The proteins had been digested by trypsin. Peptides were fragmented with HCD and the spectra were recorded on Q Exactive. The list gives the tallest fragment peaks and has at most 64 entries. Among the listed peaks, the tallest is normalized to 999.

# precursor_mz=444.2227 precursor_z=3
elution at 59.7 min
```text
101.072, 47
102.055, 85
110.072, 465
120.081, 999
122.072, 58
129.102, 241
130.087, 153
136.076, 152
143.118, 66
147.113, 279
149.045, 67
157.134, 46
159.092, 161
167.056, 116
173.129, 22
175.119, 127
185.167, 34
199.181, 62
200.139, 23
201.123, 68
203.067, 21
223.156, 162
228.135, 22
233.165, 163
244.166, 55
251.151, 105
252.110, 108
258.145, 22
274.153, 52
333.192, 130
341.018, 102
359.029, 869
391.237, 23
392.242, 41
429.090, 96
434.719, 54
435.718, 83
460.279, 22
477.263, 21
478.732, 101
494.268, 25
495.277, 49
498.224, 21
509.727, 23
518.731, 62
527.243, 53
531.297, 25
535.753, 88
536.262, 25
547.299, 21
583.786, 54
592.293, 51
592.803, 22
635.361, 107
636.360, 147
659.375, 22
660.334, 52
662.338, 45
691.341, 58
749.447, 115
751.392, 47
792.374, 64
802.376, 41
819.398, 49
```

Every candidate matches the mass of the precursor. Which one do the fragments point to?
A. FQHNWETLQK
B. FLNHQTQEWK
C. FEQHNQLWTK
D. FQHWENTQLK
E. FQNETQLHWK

The answer is B. The b and y ions that match come to 3 for A, 7 for B, 2 for C, 2 for D and 3 for E.

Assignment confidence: 99%
Peak identities:
147.113	y1
333.192	y2
691.341	y5
819.398	y6
478.732	y7^2
535.753	y8^2
592.293	y9^2
129.102	y1-H2O
130.087	y1-NH3
802.376	y6-NH3
527.243	y8-NH3^2
583.786	y9-NH3^2
233.165	a2
200.139	LN-CO internal
228.135	LN internal
252.110	NH internal
101.072	imm Q
102.055	imm E
110.072	imm H
120.081	imm F
159.092	imm W